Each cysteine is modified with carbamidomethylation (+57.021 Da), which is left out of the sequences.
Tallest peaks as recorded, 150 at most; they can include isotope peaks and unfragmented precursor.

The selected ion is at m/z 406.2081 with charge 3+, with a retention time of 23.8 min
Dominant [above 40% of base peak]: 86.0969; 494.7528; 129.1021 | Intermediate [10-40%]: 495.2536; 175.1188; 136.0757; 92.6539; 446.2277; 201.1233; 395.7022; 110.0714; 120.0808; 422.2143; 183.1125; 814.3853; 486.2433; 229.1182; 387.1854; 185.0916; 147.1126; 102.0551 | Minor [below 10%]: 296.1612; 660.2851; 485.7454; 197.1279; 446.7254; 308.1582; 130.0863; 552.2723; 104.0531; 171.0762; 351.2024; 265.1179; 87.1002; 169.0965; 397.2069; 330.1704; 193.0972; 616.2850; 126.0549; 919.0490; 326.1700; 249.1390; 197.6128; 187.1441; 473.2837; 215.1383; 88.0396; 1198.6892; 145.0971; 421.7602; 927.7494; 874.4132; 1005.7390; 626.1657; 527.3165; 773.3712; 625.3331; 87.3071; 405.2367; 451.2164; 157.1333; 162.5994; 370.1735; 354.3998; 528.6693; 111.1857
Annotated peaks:
* 175.1188 = y1
* 395.7022 = y6++
* 446.2277 = y7++
* 494.7528 = y8++
* 330.1704 = y8+++
* 552.2723 = y9++
* 229.1182 = b2
* 326.1700 = b3
* 660.2851 = y5-NH3
* 773.3712 = y6-NH3
* 387.1854 = y6-NH3++
* 874.4132 = y7-NH3
* 485.7454 = y8-H2O++
* 486.2433 = y8-NH3++
* 308.1582 = b3-H2O
* 201.1233 = a2
* 187.1441 = internal TL-CO
* 197.1279 = internal TL-H2O
* 215.1383 = internal TL
* 86.0969 = immonium L/I
* 88.0396 = immonium D
* 87.1002 = immonium L/I 13C
* 446.7254 = y7++ 13C
* 495.2536 = y8++ 13C
Candidate: IDPTLCRADR
Assignment confidence: 99%
Explained intensity: 53% | Bonds covered: 5 of 9 | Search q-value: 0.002 | Protein match: protein-synthesizing GTPase (EIF2S3B, A0A671XBB7) | Organism: Sparus aurata | Neutral mass: 1215.602 Da

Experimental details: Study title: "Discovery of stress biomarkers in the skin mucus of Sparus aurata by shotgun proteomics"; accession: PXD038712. Organism(s): Sparus aurata. Experimental condition: material: skin mucus; treatment: hypoxia. Enzymatic digestion was performed using trypsin. MS/MS acquired on Q Exactive.